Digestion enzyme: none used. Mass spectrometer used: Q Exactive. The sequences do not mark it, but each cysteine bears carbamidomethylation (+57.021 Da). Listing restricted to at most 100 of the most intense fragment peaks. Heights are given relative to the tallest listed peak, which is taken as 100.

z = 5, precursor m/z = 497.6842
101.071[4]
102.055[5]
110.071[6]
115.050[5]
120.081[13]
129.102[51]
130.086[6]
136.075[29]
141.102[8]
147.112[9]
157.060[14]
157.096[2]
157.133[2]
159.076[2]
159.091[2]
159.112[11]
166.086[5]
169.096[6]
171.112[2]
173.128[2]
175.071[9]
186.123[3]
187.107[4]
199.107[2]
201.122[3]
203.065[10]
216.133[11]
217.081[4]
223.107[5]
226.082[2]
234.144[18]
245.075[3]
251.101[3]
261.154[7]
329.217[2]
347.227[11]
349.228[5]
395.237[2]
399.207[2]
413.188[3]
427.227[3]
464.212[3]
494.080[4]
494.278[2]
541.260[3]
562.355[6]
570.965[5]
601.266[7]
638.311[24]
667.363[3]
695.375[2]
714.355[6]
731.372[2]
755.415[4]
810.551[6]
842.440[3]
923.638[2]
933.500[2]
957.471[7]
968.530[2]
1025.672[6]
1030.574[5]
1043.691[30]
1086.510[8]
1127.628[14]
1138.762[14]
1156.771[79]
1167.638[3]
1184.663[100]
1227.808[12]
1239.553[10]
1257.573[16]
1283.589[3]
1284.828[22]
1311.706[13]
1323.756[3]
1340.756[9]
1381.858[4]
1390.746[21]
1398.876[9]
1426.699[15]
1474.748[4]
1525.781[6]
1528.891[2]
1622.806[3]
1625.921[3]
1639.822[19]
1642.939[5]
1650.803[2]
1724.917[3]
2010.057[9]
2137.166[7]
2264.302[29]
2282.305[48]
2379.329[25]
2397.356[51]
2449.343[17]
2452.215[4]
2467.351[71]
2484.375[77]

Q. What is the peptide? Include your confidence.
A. {"SDNQRLKDENGALIRVISKLSK": "99%"}

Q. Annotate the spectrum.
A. 147.112 y1, 234.144 y2, 347.227 y3, 159.112 y4+++, 562.355 y5, 1043.691 y9, 1156.771 y10, 1227.808 y11, 1284.828 y12, 1398.876 y13, 1642.939 y15, 2282.305 y20, 2397.356 y21, 203.065 b2, 601.266 b5, 714.355 b6, 842.440 b7, 957.471 b8, 1086.510 b9, 1257.573 b11, 570.965 b15+++, 2010.057 b18, 129.102 y1-H2O, 130.086 y1-NH3, 216.133 y2-H2O, 329.217 y3-H2O, 1025.672 y9-H2O, 1138.762 y10-H2O, 1381.858 y13-NH3, 1625.921 y15-NH3, 2264.302 y20-H2O, 2379.329 y21-H2O, 1239.553 b11-H2O, 175.071 a2, 494.080 precursor-H2O^5, 494.278 precursor-NH3^5, 2484.375 precursor, 173.128 internal IS-CO, 201.122 internal IS, 217.081 internal DE-CO, 245.075 internal DE, 399.207 internal NQR, 101.071 immonium Q, 102.055 immonium E

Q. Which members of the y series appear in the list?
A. y1, y2, y3, y4, y5, y9, y10, y11, y12, y13, y15, y20 and y21.